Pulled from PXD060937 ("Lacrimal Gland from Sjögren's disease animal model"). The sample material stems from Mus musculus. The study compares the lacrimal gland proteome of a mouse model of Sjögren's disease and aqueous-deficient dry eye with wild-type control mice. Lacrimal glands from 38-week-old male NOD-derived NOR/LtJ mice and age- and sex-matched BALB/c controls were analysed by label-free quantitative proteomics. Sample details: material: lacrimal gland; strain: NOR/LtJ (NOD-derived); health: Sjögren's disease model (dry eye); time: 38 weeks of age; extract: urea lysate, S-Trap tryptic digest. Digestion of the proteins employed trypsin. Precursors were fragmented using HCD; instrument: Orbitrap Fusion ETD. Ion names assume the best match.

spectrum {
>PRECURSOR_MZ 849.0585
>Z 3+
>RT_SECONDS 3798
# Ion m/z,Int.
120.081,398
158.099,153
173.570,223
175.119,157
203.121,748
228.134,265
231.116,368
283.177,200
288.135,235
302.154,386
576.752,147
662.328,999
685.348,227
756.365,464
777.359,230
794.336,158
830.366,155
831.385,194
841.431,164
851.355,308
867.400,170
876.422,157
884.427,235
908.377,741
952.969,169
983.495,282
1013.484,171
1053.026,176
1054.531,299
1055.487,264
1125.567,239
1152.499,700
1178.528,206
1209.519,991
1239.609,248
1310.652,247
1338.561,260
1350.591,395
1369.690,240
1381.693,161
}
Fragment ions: y7 756.37 | y8 884.43 | y9 983.50 | y10 1054.53 | y11 1125.57 | y12 1239.61 | y13 1310.65 | y14 1381.69 | y16++ 830.37 | b2 231.12 | b3 302.15 | y8-NH3 867.40 | a2 203.12
What it could be: {"MVAAATNNLC[Methylthio]EAANAAVQGHASQEK": "probable"}
Mods: methylthio (MMTS) blocking on C10; Chemical formula: C102H169N33O37S3; Calculated mass: 2544.1519 Da; Mass error: +0.7 ppm; Matched intensity: 32%; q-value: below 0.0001; Protein match: Talin-1 (Tln1, P26039); Residues: 2399-2423; Measured neutral mass: 2544.154 Da; Residues the ladder does not order: M1-V2, A4-L9, C10-E11, G19-K25